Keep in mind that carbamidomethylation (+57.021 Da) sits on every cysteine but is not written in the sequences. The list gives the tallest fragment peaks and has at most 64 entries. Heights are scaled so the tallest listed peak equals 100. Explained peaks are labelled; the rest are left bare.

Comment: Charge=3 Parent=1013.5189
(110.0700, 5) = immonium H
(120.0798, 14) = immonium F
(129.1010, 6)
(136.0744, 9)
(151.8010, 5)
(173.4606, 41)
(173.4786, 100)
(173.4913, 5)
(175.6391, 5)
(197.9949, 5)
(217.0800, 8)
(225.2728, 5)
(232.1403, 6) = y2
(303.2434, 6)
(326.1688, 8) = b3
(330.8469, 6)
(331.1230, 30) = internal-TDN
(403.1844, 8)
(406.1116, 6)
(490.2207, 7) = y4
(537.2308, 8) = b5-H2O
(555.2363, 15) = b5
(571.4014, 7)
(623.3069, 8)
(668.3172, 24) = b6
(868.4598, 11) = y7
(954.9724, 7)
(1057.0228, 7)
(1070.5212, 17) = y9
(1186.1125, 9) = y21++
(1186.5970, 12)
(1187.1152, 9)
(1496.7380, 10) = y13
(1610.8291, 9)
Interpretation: (-17.03)-QITDNIFLTTAEVIAQQVSDKHLEEGR
Reliability: 90%
PTMs: cyclisation to pyroglutamate on the N-terminus | Calculated mass: 3037.5356 Da | Precursor error: -0.3 ppm | Explained intensity: 37% | Backbone bonds with an ion: 8 of 26 | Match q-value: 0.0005 | Precursor neutral mass: 3037.535 Da

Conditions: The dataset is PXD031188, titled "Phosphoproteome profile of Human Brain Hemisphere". The sample material stems from Homo sapiens. Phosphoproteome map of neuroanatomical regions of the human brain, comparing left and right hemispheres and regions. Tissue from each region and hemisphere was phospho-enriched and analysed by label-free LC-MS/MS. The protease used was trypsin. These are HCD spectra acquired on Orbitrap Fusion.